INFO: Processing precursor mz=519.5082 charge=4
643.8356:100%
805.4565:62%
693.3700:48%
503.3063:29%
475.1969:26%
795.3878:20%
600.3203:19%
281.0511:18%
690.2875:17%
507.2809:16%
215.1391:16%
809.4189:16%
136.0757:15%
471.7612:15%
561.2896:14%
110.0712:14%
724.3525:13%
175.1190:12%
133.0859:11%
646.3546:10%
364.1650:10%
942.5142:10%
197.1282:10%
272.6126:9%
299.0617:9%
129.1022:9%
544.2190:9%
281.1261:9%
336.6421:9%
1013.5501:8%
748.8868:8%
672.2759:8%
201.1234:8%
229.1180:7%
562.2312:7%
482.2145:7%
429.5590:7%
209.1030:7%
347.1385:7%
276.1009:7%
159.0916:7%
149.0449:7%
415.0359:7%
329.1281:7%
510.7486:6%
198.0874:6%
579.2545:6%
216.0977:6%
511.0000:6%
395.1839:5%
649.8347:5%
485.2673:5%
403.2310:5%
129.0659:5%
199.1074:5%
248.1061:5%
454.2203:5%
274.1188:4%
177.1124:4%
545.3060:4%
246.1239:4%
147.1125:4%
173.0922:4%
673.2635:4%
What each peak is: y1+ (175.1190), y6+ (805.4565), y6++ (403.2310), y7+ (942.5142), y7++ (471.7612), y8+ (1013.5501), y8++ (507.2809), y9++ (600.3203), y10++ (643.8356), y10+++ (429.5590), y11++ (693.3700), b2+ (276.1009), b3+ (347.1385), b4+ (475.1969), b5+ (562.2312), b6+ (690.2875), y12-NH3++ (748.8868), b3-H2O+ (329.1281), b5-H2O+ (544.2190), b6-H2O+ (672.2759), b6-NH3+ (673.2635), a2+ (248.1061), int. TA (173.0922), int. QS-H2O (198.0874), int. AH (209.1030), int. QS (216.0977), int. SW-CO (246.1239), int. SW (274.1188), int. WAH (395.1839), int. SWAH (482.2145), immonium H (110.0712), immonium Y (136.0757), immonium W (159.0916)
Plausible peptides:
  [Carbamyl]-MTAQSQVSWAHPEYIKR (85%)
Mods: carbamylation on the N-terminus
Chemical formula: C91H139N27O27S
Calculated monoisotopic mass: 2074.0054 Da
Precursor error: -0.8 ppm
Matched intensity: 62%
Bonds covered: 11 of 16
From protein: Zinc finger protein sdc-3 (sdc-3, P34706)
Precursor neutral mass: 2074.004 Da
Order not fixed by the main ion series: M1-T2, P12-K16

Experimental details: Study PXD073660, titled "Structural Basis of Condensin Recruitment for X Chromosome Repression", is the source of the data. organism=Caenorhabditis elegans. Recombinant proteins cross-linked with 0.5 mM BS3, cross-linked bands excised from SDS-PAGE, in-gel trypsin digest; Vanquish Neo with 50 cm µPAC Neo column, 60 min gradient; Orbitrap Ascend DDA, stepped HCD. Sample details: treatment: BS3 cross-linking; dose: 0.5 mM BS3; extract: in-gel trypsin digest of cross-linked bands. Cleavage enzyme: trypsin. Data were collected on Orbitrap Ascend.